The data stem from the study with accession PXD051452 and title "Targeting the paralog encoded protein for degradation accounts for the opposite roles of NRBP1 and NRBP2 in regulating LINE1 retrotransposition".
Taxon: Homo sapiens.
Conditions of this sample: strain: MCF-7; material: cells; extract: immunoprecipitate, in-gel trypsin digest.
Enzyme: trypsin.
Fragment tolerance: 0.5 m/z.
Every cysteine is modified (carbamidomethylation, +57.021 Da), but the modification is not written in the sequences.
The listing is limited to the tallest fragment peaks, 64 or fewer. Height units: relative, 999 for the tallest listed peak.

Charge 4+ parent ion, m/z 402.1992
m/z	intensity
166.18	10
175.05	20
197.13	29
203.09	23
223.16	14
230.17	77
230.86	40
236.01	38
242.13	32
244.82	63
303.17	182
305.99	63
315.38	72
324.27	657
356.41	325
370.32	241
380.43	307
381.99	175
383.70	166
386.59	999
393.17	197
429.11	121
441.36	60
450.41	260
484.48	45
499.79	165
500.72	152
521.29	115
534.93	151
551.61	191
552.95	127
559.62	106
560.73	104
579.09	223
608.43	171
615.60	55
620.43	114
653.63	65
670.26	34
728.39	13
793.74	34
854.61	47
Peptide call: HHLVQHM[+15.9949]VSAM[+15.9949]QR, probability 0.99
Modifications: oxidation on M7 and oxidation on M11 | Error: +0.8 ppm | Share of listed intensity explained: 42% | Protein's organism: Homo sapiens | Order not fixed by the main ion series: H1-Q5, M7-V8
Interpreted peaks:
mz,ion
175.05,y1
303.17,y2
370.32,b3-H2O
386.59,b10+++
441.36,b7-H2O++
450.41,y3 or b7++
499.79,b8++
521.29,y4
579.09,b10++
608.43,y5
615.60,b5
854.61,y7